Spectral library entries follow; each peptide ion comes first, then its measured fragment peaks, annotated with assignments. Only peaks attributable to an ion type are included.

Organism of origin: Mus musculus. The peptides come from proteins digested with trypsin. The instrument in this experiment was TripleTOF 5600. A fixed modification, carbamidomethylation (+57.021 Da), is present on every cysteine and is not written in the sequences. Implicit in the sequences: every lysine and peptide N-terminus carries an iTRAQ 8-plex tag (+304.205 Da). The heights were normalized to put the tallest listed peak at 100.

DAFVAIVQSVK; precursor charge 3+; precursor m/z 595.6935
305.213 16 cleaved tag
315.165 17 VQS internal
420.232 40 b1
451.316 98 y1
463.286 14 a2
491.275 41 b2
610.347 35 a3
637.416 26 y3
638.346 100 b3
737.422 74 b4
765.491 15 y4
780.458 16 a5
808.448 11 b5
921.528 29 b6
P(correct): 0.99

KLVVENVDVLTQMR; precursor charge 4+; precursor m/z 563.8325
175.117 30 y1
417.195 18 y3-NH3
434.217 18 y3
524.873 19 b4²⁺
535.266 92 y4
646.412 49 b6²⁺
648.357 100 y5
695.951 19 b7²⁺
737.502 45 b1
747.430 45 y6
850.595 67 b2
862.457 64 y7
921.667 19 a3
949.661 59 b3
961.515 16 y8
1177.769 28 b5
1505.916 28 b8
P(correct): 0.90

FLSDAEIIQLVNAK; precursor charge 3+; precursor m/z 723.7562
452.273 35 b1
565.363 15 b2
619.361 19 y3-NH3
636.387 31 y3
718.433 11 y4-NH3
735.460 31 y4
767.426 42 b4
939.506 15 a6
967.497 100 b6
1080.585 84 b7
1193.682 28 b8
1321.724 11 b9
P(correct): 0.99

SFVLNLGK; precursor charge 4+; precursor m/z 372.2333
305.210 38 cleaved tag
327.203 6 VLN internal
364.243 6 a1
392.241 70 b1
451.316 29 y1
508.337 77 y2
511.316 47 a2
521.299 41 b2-H2O
539.308 100 b2
610.387 26 a3
620.372 10 b3-H2O
621.421 7 y3
638.380 58 b3
718.440 5 y4-NH3
865.499 7 b5
P(correct): 0.99

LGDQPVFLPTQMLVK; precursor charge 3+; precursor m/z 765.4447
418.293 45 b1
451.317 83 y1
458.207 17 PTQM internal
475.317 21 b2
550.385 46 y2
590.342 66 b3
663.467 24 y3
718.408 100 b4
794.511 20 y4
815.464 35 b5
914.516 30 b6
1061.601 35 b7
1120.669 18 y7
1174.672 36 b8
P(correct): 0.99

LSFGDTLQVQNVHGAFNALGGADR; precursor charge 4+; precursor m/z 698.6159
110.070 23 imm. H
175.119 26 y1
195.086 14 HG internal
228.132 15 QV internal
342.175 22 VQN internal
390.295 11 a1
418.198 14 y4
418.294 100 b1
475.225 87 y5
487.313 30 b2-H2O
505.323 32 b2
588.303 19 y6
634.380 12 b3-H2O
652.386 14 b3
659.352 28 y7
709.426 13 b4
773.395 14 y8
824.453 47 b5
868.936 12 y17-NH3²⁺
907.495 41 b6-H2O
920.444 17 y9
925.485 51 y18-NH3²⁺
925.490 11 b6
991.510 21 y10
1038.580 12 b7
1048.523 66 y11
1185.569 15 y12
1284.649 12 y13
1625.806 19 y16
2133.124 10 b17
P(correct): 0.99